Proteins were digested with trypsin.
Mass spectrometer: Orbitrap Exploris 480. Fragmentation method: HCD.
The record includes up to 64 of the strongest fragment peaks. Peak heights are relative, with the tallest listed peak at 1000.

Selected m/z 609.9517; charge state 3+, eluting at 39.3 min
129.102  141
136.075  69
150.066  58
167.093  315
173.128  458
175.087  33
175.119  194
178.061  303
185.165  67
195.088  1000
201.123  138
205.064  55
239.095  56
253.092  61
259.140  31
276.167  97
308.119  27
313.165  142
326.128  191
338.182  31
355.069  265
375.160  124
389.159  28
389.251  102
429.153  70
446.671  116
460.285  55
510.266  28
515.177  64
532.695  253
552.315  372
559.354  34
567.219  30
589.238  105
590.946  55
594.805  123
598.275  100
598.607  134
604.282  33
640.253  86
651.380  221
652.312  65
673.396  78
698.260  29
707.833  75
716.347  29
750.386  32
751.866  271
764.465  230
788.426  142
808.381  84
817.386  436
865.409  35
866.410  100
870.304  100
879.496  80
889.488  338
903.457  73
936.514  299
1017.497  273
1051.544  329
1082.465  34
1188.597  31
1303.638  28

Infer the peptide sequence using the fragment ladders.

Given a precursor m/z of 609.9517 and a charge of 3+, the neutral mass equals 1826.833 Da.

y ladder as read from the C-terminus, with water plus a proton (19.018) as the base:
y1 175.119: +156.101 = R
y2 276.167: +101.048 = T
y3 389.251: +113.084 = L/I
y4 552.315: +163.064 = Y
y5 651.380: +99.065 = V
y6 764.465: +113.085 = L/I
y7 879.496: +115.031 = D
y8 936.514: +57.018 = G
y9 1051.544: +115.030 = D
y10 1188.597: +137.053 = H
y11 1303.638: +115.041 = D
From the final y ion to the full peptide (MH+): 524.20 = an open gap

b series read N-terminus first; origin at a proton (1.007):
b2 195.088: +194.081 = possibly G + H (order not shown)
b3 326.128: +131.040 = M
b? 640.253: +314.125 = possibly Q + W (order not shown)

Given the precursor mass, the b ion at 326.128 and the y ion at 1303.638 break bonds that are 199.08 apart: possibly A + Q (order not shown)

Putting the steps together: <gap 194.081>M<gap 199.08>DHDGDLVYLTR. This is not a full sequence. I and L are not distinguished.

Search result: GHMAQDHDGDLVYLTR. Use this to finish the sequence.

194.081 Da is GH, whose residues add up to 194.080.
199.08 Da is AQ, whose residues add up to 199.096.
Whole peptide: calculated 1826.837 Da, measured 1826.833.

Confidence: very strong
Interpreted peaks:
175.119,y1
276.167,y2
389.251,y3
552.315,y4
651.380,y5
764.465,y6
879.496,y7
936.514,y8
1051.544,y9
1188.597,y10
594.805,y10++
1303.638,y11
652.312,y11++
716.347,y12++
751.866,y13++
817.386,y14++
590.946,y15+++
195.088,b2
326.128,b3
640.253,b6
389.159,b7++
446.671,b8++
532.695,b10++
589.238,b11++
259.140,y2-NH3
707.833,y12-NH3++
808.381,y14-H2O++
308.119,b3-H2O
167.093,a2
604.282,prec-NH3+++
253.092,int(DH)
136.075,Y immonium